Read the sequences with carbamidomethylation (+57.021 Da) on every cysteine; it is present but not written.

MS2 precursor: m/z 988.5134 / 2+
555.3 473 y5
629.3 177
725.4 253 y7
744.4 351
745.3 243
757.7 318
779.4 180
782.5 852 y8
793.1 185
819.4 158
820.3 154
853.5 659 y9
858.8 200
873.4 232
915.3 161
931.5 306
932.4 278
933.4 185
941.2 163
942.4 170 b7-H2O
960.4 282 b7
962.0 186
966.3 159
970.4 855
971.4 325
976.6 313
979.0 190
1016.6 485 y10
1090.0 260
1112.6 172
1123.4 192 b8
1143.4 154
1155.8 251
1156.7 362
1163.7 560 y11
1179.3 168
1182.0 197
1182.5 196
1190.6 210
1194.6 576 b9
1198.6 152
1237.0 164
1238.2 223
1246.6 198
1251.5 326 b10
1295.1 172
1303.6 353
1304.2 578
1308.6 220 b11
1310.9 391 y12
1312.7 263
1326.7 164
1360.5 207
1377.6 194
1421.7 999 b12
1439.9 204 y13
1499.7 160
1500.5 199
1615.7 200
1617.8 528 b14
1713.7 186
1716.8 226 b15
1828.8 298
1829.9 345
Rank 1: YLMEEFFYAGGLPVVLK
Confidence: very strong, 99%
Elemental formula: C97H142N18O24S
Precursor error: -2.2 ppm
Explained intensity: 39%
Bond coverage: 11 of 16
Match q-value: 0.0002
Observed mass: 1975.012 Da

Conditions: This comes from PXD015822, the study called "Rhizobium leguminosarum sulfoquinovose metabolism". Species sampled: Rhizobium cf. leguminosarum. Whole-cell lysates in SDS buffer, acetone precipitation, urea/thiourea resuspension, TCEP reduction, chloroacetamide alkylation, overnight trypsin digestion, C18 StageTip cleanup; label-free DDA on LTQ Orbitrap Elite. Recorded for this sample: material: whole cell lysate; treatment: sulfoquinovose. Proteolysis: trypsin. How were the spectra acquired? On LTQ Orbitrap Elite, using CID. Fragment masses are of low resolution, good to about 0.5 m/z.